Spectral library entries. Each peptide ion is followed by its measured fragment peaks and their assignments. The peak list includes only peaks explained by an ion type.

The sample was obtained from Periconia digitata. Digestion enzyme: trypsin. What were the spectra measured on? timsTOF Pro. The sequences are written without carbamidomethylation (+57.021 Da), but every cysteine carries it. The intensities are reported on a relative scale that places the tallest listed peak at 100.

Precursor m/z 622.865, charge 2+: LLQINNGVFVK
(227.173, 2%) = b2+
(242.148, 4%) = internal LQ
(246.179, 3%) = y2+
(355.232, 18%) = b3+
(393.247, 12%) = y3+
(509.779, 8%) = y9++
(549.332, 14%) = y5+
(663.375, 14%) = y6+
(777.419, 92%) = y7+
(835.461, 6%) = b8-NH3+
(852.474, 3%) = b8+
(873.473, 9%) = y8-NH3+
(890.501, 97%) = y8+
(971.563, 2%) = a9+
(999.548, 2%) = b9+
(1001.535, 51%) = y9-NH3+
(1018.559, 100%) = y9+
(1081.593, 2%) = b10-NH3+
(1131.644, 30%) = y10+
(1244.725, 26%) = parent+
How sure: 99%

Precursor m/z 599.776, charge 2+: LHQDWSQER
(223.152, 6%) = a2+
(379.204, 9%) = b3+
(494.238, 5%) = b4+
(519.254, 5%) = y4+
(680.308, 5%) = b5+
(705.330, 19%) = y5+
(820.357, 43%) = y6+
(877.379, 4%) = b7-H2O+
(948.410, 100%) = y7+
(1068.436, 8%) = y8-NH3+
How sure: 90%

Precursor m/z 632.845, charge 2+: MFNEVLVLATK
(251.119, 15%) = a2+
(319.189, 2%) = y3+
(393.154, 3%) = b3+
(432.278, 8%) = y4+
(456.242, 3%) = internal NEVL
(490.226, 2%) = internal FNEV
(522.195, 15%) = b4+
(531.345, 16%) = y5+
(593.270, 8%) = a5+
(621.262, 8%) = b5+
(644.429, 48%) = y6+
(717.310, 3%) = b6-NH3+
(743.496, 42%) = y7+
(805.425, 2%) = a7+
(833.421, 2%) = b7+
(872.536, 44%) = y8+
(969.558, 3%) = y9-NH3+
(986.579, 100%) = y9+
(1017.548, 3%) = b9+
(1116.622, 5%) = y10-NH3+
(1133.659, 25%) = y10+
How sure: 99%

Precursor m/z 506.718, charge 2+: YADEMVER
(245.077, 2%) = internal DE
(350.133, 4%) = b3+
(447.153, 1%) = internal ADEM
(534.264, 20%) = y4+
(645.300, 4%) = y5-H2O+
(663.309, 23%) = y5+
(760.319, 2%) = y6-H2O+
(778.336, 100%) = y6+
(849.369, 75%) = y7+
How sure: 99%

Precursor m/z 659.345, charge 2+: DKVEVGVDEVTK
(454.236, 1%) = b4-H2O+
(472.233, 1%) = b4+
(571.304, 3%) = b5+
(601.832, 1%) = y11++
(690.366, 1%) = y6+
(747.380, 8%) = y7+
(846.458, 3%) = y8+
(957.486, 1%) = y9-H2O+
(975.498, 9%) = y9+
(1070.539, 1%) = b10+
(1074.559, 6%) = y10+
(1317.678, 100%) = parent+
How sure: 99%